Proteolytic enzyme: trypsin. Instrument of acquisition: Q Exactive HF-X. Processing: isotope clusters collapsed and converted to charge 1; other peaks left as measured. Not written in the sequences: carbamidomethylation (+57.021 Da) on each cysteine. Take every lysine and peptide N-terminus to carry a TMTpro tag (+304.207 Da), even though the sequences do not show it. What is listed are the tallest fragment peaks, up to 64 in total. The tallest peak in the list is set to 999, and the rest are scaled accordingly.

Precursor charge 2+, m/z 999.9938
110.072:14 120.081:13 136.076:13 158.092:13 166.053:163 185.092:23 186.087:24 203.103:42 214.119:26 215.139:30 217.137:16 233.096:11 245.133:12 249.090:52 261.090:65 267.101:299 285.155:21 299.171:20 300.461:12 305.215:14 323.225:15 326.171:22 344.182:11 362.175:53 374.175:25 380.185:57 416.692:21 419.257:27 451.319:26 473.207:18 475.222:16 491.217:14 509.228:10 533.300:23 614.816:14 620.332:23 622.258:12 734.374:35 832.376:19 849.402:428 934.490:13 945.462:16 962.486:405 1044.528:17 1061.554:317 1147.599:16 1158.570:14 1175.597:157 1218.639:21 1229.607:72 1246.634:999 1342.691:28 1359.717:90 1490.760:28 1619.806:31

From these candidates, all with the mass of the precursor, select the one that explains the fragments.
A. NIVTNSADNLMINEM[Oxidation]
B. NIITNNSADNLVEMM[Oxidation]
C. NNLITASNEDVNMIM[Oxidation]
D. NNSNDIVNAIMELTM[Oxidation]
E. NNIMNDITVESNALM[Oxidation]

Best fit: D
Matches (b and y ions) = 2 for A, 2 for B, 3 for C, 16 for D and 3 for E.

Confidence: high, 99%
Peak labels: 158.09 NA-CO internal, 166.05 y1, 186.09 NA internal, 203.10 y2-CH4SO, 214.12 VN internal, 215.14 LT internal, 217.14 IM-CO internal, 233.10 ME-CO internal, 245.13 IM internal, 249.09 y2-H2O, 261.09 ME internal, 267.10 y2, 285.16 VNA internal, 299.17 NAI internal, 305.22 tag ion, 326.17 ELT-H2O internal, 344.18 ELT internal, 362.18 y3-H2O, 374.18 IME internal, 380.19 y3, 419.26 b1, 475.22 MELT internal, 491.22 y4-H2O, 509.23 y4, 533.30 b2, 620.33 b3, 622.26 y5-H2O, 734.37 b4, 832.38 b5-NH3, 849.40 b5, 934.49 a6, 945.46 b6-NH3, 962.49 b6, 1044.53 b7-NH3, 1061.55 b7, 1147.60 a8, 1158.57 b8-NH3, 1175.60 b8, 1218.64 a9, 1229.61 b9-NH3, 1246.63 b9, 1342.69 b10-NH3, 1359.72 b10, 1490.76 b11, 1619.81 b12